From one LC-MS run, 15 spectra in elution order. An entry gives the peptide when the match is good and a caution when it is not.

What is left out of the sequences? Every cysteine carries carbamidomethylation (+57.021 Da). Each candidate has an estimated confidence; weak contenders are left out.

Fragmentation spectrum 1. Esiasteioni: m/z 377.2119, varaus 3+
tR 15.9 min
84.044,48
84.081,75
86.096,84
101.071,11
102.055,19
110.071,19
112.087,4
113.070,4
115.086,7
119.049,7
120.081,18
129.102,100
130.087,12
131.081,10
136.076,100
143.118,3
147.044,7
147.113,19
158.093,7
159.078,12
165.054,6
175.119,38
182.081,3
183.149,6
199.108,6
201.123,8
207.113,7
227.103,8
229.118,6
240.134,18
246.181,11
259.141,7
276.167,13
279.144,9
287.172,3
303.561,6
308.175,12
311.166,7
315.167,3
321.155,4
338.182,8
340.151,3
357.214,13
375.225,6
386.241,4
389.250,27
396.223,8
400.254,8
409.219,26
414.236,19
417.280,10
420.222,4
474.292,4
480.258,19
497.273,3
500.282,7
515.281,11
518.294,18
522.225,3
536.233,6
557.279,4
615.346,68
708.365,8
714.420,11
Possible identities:
* TGEKVPEITR | firm
Elemental formula: C48H84N14O17
Precursor error: -0.0 ppm
Bonds covered: 7 of 9
Taxon: Homo sapiens
Termini: one end was not made by the enzyme
Stretches of unproven order: T1-G2, E3-K4
Matched peaks: y1 (175.12), y2 (276.17), y3 (389.25), y4 (518.29), y5 (615.35), y5 2+ (308.18), y6 (714.42), b2 (159.08), b5 (515.28), y1-NH3 (158.09), y2-NH3 (259.14), y4-H2O (500.28), b5-H2O (497.27), a2 (131.08), int GEK (315.17), int EKV (357.21), int GEKV (414.24), immonium E-H2O (84.04), immonium K-NH3 (84.08), immonium L/I (86.10), immonium E (102.06), immonium R-NH3 (112.09)

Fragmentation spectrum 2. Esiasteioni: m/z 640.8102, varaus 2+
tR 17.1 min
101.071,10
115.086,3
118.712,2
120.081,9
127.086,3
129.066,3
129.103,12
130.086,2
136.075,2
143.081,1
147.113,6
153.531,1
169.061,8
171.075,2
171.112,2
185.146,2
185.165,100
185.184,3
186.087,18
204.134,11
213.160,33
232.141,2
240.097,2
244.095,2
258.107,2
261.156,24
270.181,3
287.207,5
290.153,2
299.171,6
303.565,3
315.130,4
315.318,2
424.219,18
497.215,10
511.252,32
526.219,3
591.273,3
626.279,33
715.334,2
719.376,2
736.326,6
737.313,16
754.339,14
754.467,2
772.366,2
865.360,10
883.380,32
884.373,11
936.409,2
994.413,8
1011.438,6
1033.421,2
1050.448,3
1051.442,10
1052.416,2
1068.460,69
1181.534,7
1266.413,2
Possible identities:
* VLGQEQDSYGGK | firm
Elemental formula: C54H85N15O21
Precursor error: +1.1 ppm
Bonds covered: 11 of 11
Taxon: Homo sapiens
Termini: one end was not made by the enzyme
Stretches of unproven order: none
Matched peaks: y1 (147.11), y2 (204.13), y3 (261.16), y4 (424.22), y5 (511.25), y6 (626.28), y7 (754.34), y8 (883.38), y9 (1011.44), y10 (1068.46), y11 (1181.53), y11 2+ (591.27), b2 (213.16), b3 (270.18), y1-H2O (129.10), y1-NH3 (130.09), y7-H2O (736.33), y7-NH3 (737.31), y9-NH3 (994.41), y9-H2O 2+ (497.22), y10-H2O (1050.45), y10-NH3 (1051.44), y10-NH3 2+ (526.22), a2 (185.17), int LG (171.11), int GQ (186.09), int QE-H2O (240.10), int QD (244.10), int QE (258.11), int LGQ (299.17), int GQE (315.13), immonium Q (101.07), immonium Y (136.08)

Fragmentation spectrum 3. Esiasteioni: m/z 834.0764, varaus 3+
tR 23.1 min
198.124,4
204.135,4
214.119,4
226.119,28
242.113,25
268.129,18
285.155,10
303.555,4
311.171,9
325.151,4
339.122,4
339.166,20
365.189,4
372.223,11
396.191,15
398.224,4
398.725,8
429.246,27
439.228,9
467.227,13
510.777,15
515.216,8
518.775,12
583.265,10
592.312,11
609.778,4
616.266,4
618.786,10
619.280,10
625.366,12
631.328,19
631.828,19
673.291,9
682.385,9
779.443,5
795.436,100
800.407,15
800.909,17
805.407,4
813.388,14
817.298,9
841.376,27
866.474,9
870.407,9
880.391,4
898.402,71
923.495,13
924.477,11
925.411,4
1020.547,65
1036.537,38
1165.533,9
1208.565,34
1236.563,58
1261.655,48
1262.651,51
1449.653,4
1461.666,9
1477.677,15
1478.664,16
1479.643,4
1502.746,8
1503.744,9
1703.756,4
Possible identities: not identified

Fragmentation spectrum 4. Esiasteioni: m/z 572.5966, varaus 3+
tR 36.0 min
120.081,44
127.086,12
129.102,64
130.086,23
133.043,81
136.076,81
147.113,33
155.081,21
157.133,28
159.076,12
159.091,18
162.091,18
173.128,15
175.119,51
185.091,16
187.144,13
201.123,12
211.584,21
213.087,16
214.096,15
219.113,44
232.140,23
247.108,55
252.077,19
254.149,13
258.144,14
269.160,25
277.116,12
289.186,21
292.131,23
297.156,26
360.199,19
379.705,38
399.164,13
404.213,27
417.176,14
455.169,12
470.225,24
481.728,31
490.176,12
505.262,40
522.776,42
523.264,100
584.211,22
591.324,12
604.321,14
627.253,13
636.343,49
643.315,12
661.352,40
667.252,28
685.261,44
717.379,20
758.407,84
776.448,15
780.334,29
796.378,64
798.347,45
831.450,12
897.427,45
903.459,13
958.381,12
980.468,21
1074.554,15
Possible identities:
* DAMHETLCPGVTDAAK | firm
Elemental formula: C70H114N20O26S2
Precursor error: +1.5 ppm
Bonds covered: 11 of 15
Taxon: Homo sapiens
Termini: one end was not made by the enzyme
Stretches of unproven order: D1-H4
Matched peaks: y1 (147.11), y3 (289.19), y4 (404.21), y5 (505.26), y6 (604.32), y7 (661.35), y8 (758.41), y8 2+ (379.71), b4 (455.17), b5 (584.21), b6 (685.26), b7 (798.35), b8 (958.38), y1-H2O (129.10), y1-NH3 (130.09), y2-NH3 (201.12), b6-H2O (667.25), b7-H2O (780.33), a2 (159.08), int PGV (254.15), int GVT (258.14), int PGVTD (470.23), immonium C(cam) (133.04)

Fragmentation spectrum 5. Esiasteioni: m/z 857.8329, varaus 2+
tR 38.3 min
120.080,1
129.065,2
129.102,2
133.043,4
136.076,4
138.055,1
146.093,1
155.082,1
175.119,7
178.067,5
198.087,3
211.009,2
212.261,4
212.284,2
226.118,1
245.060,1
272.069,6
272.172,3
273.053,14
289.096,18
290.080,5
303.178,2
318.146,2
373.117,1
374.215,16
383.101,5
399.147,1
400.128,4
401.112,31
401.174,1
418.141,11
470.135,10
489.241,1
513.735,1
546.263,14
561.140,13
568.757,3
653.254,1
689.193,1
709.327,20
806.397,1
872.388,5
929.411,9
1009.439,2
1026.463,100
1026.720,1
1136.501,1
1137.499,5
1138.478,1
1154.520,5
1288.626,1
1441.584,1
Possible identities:
* CEQ[Ammonia-loss]CQPGYYGDAQR | fair
Matched peaks: y1 (175.12), y2 (303.18), y3 (374.22), y4 (489.24), y5 (546.26), y6 (709.33), y7 (872.39), y8 (929.41), y9 (1026.46), y9 2+ (513.74), y10 (1154.52), b2 (290.08), b3 (401.11), b4 (561.14), y9-NH3 (1009.44), y10-H2O (1136.50), y10-NH3 (1137.50), y10-H2O 2+ (568.76), b2-H2O (272.07), b3-H2O (383.10), a1 (133.04), a3 (373.12), int PG (155.08), int QP (226.12), int CQ (289.10), int PGY (318.15), int Q[Ammonia-loss]CQ (400.13), int PGYYGD (653.25), immonium Y (136.08)

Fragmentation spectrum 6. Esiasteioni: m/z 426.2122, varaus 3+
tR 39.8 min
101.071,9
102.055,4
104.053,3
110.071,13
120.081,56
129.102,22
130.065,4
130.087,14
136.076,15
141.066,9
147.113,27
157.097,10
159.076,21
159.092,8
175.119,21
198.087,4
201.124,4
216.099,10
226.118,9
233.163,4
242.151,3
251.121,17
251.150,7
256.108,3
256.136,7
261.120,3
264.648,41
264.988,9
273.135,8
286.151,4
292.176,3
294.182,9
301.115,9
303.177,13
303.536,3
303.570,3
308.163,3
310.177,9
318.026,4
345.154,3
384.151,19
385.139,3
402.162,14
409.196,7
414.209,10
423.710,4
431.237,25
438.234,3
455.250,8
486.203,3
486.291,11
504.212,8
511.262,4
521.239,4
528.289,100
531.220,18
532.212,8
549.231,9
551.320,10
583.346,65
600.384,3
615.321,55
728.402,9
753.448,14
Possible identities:
* N[Deamidated]ANTFISPQQR | good
* NAN[Deamidated]TFISPQQR | speculative
Elemental formula: C54H85N17O19
Precursor error: -4.7 ppm
Bonds covered: 8 of 10
Taxon: Homo sapiens
Stretches of unproven order: N1-N3
Matched peaks for the first candidate: y1 (175.12), y2 (303.18), y3 (431.24), y4 (528.29), y4 2+ (264.65), y5 (615.32), y5 2+ (308.16), y6 (728.40), y7 2+ (438.23), b3 (301.12), b4 (402.16), b5 (549.23), y2-NH3 (286.15), y3-NH3 (414.21), y4-NH3 (511.26), y4-NH3 2+ (256.14), b4-H2O (384.15), b4-NH3 (385.14), b5-H2O (531.22), a2 (159.08), a5 (521.24), int NT-H2O (198.09), int IS (201.12), int NT (216.10), int PQ (226.12), immonium Q (101.07), immonium F (120.08)

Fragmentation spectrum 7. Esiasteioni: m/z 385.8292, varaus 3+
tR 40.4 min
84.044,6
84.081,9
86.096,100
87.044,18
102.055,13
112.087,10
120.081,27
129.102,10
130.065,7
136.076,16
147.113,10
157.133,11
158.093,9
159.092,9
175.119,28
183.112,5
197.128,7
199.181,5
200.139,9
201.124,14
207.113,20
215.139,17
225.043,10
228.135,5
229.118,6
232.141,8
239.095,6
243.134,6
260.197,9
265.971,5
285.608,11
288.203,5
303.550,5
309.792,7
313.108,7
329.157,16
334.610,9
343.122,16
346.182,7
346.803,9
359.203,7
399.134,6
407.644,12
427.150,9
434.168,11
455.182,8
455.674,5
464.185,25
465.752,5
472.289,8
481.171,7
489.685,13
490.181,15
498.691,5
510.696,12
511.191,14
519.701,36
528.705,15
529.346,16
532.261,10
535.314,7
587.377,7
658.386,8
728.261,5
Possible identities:
* VELEDWNGR with a calcium ion in place of two protons (+37.947 Da) (unlocalised) | good
Taxon: Homo sapiens
Matched peaks: y1 (175.12), y2 (232.14), y3 (346.18), y4 (532.26), y5 2+ (343.12), y6 2+ (407.64), y7 2+ (464.19), y7 3+ (309.79), y8 2+ (528.71), b2 (229.12), y1-NH3 (158.09), y3-NH3 (329.16), y5-NH3 2+ (334.61), y6-NH3 2+ (399.13), y7-H2O 2+ (455.18), y7-NH3 2+ (455.67), y8-H2O 2+ (519.70), a2 (201.12), int EL-CO (215.14), int EL (243.13), immonium E-H2O (84.04), immonium L/I (86.10), immonium E (102.06), immonium R-NH3 (112.09), immonium W (159.09)

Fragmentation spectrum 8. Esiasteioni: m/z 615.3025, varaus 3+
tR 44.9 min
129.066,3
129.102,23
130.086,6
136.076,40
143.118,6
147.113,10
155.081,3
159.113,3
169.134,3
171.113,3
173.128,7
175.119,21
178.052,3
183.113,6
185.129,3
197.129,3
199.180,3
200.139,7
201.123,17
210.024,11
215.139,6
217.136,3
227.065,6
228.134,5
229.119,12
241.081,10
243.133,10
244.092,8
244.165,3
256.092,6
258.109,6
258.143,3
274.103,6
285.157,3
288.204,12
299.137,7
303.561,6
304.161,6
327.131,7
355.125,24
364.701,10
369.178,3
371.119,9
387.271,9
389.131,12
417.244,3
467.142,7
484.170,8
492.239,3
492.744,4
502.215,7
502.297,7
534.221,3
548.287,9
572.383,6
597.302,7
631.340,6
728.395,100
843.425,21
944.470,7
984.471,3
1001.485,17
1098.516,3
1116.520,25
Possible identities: unknown

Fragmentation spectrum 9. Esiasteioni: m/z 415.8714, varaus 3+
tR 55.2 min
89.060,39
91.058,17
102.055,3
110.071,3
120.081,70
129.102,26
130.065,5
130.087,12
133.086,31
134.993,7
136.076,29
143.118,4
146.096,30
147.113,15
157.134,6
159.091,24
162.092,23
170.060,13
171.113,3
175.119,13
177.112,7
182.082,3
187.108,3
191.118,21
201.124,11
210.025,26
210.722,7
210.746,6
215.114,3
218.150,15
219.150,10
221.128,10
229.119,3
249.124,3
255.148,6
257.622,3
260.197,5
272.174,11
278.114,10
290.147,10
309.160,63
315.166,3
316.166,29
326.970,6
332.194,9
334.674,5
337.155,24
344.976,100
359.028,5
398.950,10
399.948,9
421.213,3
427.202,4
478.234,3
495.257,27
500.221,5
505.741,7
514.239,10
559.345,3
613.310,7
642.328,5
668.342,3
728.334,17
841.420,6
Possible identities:
* AFWLDVSHN[Deamidated]R | good
Elemental formula: C57H80N16O16
Precursor error: -1.2 ppm
Bonds covered: 7 of 9
Taxon: Homo sapiens
Stretches of unproven order: A1-W3
Matched peaks: y1 (175.12), y2 (290.15), y3 (427.20), y4 (514.24), y4 2+ (257.62), y5 (613.31), y6 (728.33), y7 (841.42), y7 2+ (421.21), y8-NH3 2+ (505.74), a2 (191.12), immonium H (110.07), immonium F (120.08), immonium W (159.09)

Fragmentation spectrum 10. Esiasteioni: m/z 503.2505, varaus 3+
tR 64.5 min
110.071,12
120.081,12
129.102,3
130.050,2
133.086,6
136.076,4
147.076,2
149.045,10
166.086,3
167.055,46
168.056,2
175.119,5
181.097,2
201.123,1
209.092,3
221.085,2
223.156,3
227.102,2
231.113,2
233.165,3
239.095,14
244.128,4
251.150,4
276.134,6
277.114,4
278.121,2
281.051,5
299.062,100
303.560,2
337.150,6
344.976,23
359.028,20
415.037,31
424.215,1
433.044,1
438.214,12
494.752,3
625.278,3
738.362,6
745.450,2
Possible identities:
* HLQMDIHIFEPQ | good
Elemental formula: C68H102N18O19S
Precursor error: +0.5 ppm
Bonds covered: 7 of 11
Termini: one end was not made by the enzyme
Stretches of unproven order: H1-L2, Q3-D5, F9-E10
Matched peaks: y1 (147.08), y2 (244.13), b2 (251.15), b5 (625.28), b6 (738.36), b7 2+ (438.21), b8 2+ (494.75), y1-NH3 (130.05), y2-NH3 (227.10), a2 (223.16), immonium H (110.07), immonium F (120.08)

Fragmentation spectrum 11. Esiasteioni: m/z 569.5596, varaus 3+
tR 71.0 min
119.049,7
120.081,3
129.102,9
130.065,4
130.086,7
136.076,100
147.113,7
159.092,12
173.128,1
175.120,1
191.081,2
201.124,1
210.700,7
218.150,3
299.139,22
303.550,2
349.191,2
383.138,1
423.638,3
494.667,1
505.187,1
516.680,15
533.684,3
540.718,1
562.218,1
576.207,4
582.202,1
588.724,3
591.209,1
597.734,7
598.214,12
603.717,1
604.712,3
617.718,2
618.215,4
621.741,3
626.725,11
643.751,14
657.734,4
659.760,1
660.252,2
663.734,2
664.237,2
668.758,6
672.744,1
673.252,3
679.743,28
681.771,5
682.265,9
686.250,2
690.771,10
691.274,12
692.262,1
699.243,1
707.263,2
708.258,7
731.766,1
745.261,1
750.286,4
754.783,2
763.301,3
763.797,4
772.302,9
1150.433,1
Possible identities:
* YYWGGQYTWDMAK + a calcium ion in place of two protons (+37.947 Da) (site open) | good
Taxon: Homo sapiens
Matched peaks: y1 (147.11), y2 (218.15), y3 (349.19), y10 2+ (597.73), y11 2+ (690.77), y12 2+ (772.30), y1-H2O (129.10), y1-NH3 (130.09), y2-NH3 (201.12), y10-H2O 2+ (588.72), y11-H2O 2+ (681.77), y11-NH3 2+ (682.27), y12-H2O 2+ (763.30), y12-NH3 2+ (763.80), a2 (299.14), immonium Y (136.08), immonium W (159.09), y11 2+ isotope (691.27)

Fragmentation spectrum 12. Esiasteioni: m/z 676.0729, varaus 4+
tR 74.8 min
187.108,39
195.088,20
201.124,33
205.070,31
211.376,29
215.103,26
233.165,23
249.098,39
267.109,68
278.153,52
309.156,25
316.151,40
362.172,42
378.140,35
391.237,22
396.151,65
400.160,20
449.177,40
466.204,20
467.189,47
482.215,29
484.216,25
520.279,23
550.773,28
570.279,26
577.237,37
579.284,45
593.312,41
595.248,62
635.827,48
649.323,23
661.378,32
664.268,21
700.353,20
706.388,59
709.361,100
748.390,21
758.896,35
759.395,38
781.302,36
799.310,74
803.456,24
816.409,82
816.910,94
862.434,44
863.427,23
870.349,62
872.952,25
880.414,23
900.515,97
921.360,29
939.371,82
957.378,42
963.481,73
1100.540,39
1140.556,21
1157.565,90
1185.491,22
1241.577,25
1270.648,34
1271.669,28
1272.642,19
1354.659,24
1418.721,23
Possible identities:
* EHEAQSN[Deamidated]ASLDVFLGHTNVEELMK via the M+2 peak | fair
* EHEAQSNASLDVFLGHTNVEELMK via the M+3 peak | speculative
Taxon: Homo sapiens
Matched peaks for the first candidate: y2 (278.15), y3 (391.24), y4 (520.28), y5 (649.32), y6 (748.39), y7 (862.43), y8 (963.48), y9 (1100.54), y9 2+ (550.77), y10 (1157.57), y10 2+ (579.28), y11 (1270.65), y11 2+ (635.83), y12 2+ (709.36), y13 2+ (758.90), y14 2+ (816.41), y15 2+ (872.95), b2 (267.11), b3 (396.15), b4 (467.19), b5 (595.25), y10-H2O 2+ (570.28), y12-H2O 2+ (700.35), b2-H2O (249.10), b3-H2O (378.14), b4-H2O (449.18), b5-H2O (577.24), b6-H2O (664.27), int DV-CO (187.11), int GH (195.09), int SL (201.12), int DV (215.10), int SLD (316.15), int DVF (362.17), int HEAQ (466.20), y13 2+ isotope (759.40), y14 2+ isotope (816.91)

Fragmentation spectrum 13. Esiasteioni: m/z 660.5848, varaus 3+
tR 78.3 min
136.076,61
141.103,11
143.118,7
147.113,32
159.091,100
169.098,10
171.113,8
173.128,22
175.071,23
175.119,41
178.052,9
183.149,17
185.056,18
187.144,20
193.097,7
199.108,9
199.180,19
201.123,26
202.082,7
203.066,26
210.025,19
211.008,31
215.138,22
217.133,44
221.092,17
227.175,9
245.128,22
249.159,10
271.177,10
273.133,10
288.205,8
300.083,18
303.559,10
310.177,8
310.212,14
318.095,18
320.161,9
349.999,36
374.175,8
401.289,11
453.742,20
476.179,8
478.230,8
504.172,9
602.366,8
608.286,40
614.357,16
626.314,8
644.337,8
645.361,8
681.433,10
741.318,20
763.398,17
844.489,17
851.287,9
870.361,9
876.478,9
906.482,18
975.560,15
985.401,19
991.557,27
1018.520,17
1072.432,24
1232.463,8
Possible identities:
* DSDWPFCSDEDW[Oxidation]NYK | fair
Matched peaks: y1 (147.11), y2 (310.18), y5 (741.32), y6 (870.36), y7 (985.40), y8 (1072.43), y9 (1232.46), b2 (203.07), b3 (318.10), b4 (504.17), y4-H2O (608.29), b2-H2O (185.06), b3-H2O (300.08), a2 (175.07), a4 (476.18), immonium Y (136.08), immonium W (159.09)

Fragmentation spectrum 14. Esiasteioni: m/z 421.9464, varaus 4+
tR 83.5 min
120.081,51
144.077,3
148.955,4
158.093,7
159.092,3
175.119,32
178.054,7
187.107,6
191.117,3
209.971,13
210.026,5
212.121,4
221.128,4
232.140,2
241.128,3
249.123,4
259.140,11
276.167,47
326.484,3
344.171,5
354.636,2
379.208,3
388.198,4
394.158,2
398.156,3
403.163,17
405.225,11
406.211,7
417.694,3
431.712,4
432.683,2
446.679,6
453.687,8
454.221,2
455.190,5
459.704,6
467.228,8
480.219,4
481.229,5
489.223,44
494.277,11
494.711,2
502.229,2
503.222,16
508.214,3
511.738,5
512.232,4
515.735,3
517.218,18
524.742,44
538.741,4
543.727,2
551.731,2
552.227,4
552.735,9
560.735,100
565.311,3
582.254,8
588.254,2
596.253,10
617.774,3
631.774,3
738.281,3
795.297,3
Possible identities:
* DVWGIEGPIDAAFTR + a calcium ion in place of two protons (+37.947 Da) (site open) | good
Taxon: Homo sapiens
Matched peaks: y1 (175.12), y2 (276.17), y3 2+ (212.12), y4 (494.28), y5 (565.31), b6 (738.28), b7 (795.30), y1-NH3 (158.09), y2-NH3 (259.14), y3-H2O (405.23), y3-NH3 (406.21), precursor-NH3 4+ (417.69), immonium F (120.08), immonium W (159.09)

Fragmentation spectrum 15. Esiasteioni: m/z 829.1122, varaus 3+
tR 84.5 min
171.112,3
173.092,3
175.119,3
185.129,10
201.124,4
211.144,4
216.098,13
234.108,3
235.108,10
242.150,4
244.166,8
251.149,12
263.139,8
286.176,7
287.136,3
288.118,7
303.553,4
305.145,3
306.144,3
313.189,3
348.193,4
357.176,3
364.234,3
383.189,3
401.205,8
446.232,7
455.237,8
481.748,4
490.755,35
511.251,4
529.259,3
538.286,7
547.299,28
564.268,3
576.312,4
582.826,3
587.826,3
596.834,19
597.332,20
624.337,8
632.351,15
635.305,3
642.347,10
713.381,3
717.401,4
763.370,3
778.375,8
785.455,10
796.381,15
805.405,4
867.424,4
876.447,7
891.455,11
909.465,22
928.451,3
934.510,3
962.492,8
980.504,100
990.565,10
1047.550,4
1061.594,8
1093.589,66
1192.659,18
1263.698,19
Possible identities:
* LHLETDSLALVALGALDTALYAAGS | good
Elemental formula: C111H181N27O37
Precursor error: +1.4 ppm
Bonds covered: 11 of 24
Termini: one end was not made by the enzyme
Stretches of unproven order: L1-H2, E4-S7, L13-G14, A15-Y21, A23-S25
Matched peaks: y3 (234.11), y4 (305.15), b2 (251.15), b3 (364.23), b7 (796.38), b8 (909.47), b8 2+ (455.24), b9 (980.50), b9 2+ (490.76), b10 (1093.59), b10 2+ (547.30), b11 (1192.66), b11 2+ (596.83), b12 (1263.70), b12 2+ (632.35), b14 2+ (717.40), y3-H2O (216.10), y4-H2O (287.14), b5-H2O (576.31), b7-H2O (778.38), b8-H2O (891.46), b8-H2O 2+ (446.23), b9-H2O (962.49), b9-H2O 2+ (481.75), b10-H2O 2+ (538.29), b11-H2O 2+ (587.83), int VA (171.11), int TA (173.09), int LA (185.13), int SL (201.12), int YA (235.11), int ALG (242.15), int TAL (286.18), int DTA (288.12), int YAA (306.14), int ALGA (313.19), int ALY (348.19), int GALD (357.18), int ALDT (401.21), b11 2+ isotope (597.33)

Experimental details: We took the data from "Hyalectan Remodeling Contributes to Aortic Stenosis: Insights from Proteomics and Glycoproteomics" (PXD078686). Organism of origin: Homo sapiens. The digestion used trypsin. MS/MS on Q Exactive HF, fragmentation by HCD.